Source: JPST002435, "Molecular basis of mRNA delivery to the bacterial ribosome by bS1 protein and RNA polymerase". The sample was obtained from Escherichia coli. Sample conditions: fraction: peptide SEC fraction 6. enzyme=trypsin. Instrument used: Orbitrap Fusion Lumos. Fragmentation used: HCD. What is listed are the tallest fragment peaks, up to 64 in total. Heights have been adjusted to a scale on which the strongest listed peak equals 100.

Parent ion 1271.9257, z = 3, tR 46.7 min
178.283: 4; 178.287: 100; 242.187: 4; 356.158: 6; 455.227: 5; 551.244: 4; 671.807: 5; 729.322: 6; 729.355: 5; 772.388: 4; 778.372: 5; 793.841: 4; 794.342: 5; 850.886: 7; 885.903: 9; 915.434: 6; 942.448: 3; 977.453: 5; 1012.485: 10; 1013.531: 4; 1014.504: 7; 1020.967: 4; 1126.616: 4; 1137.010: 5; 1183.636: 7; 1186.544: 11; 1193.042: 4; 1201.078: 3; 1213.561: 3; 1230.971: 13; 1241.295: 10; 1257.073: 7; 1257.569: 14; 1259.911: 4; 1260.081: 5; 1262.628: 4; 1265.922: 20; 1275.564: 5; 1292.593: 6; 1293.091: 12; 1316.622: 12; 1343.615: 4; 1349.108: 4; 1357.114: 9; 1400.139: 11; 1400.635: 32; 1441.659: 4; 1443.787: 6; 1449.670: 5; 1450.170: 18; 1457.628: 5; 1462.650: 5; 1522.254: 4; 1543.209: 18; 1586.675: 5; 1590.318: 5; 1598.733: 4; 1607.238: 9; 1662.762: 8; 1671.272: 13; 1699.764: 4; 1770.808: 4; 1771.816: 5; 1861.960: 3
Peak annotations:
551.244,y5
778.372,y7 +NL
1012.485,y9 +PH
1213.561,y11 +SN
671.807,y12++ +E
1457.628,y13 +N[+0.9840]
729.322,y13++
1586.675,y14 +E
793.841,y14++
1699.764,y15 +L
1770.808,y16 +A
885.903,y16++
942.448,y17++ +L
1257.569,y23++
1293.091,y24++ +A
1357.114,y25++ +Q
1400.635,y26++ +S
1450.170,y27++ +V
1543.209,y28++ +W
1607.238,y29++ +Q
1671.272,y30++ +Q
729.355,b7
915.434,b8 +W
1014.504,b9 +V
1441.659,y27-NH3++
1598.733,y29-NH3++
1662.762,y30-NH3++
356.158,b4-H2O
455.227,b5-H2O
1265.922,precursor-H2O+++
794.342,y14++ isotope
1771.816,y16 isotope
ID: NGTTVQQWVSQAGAQDC[+57.0215]VLALEN[+0.9840]ESNPHNLGGMMR
How sure: 95%
Alternatives: none found
Calculated mass: 3812.7305 Da | Bonds covered: 18 of 34 | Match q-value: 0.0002 | Source protein: Uncharacterized tRNA/rRNA methyltransferase YfiF (yfiF, P0AGJ6) | Neutral mass: 3812.755 Da | Order not shown by the fragments: N1-V5, G13-V18, S25-N26, P27-H28, N29-L30, G31-R35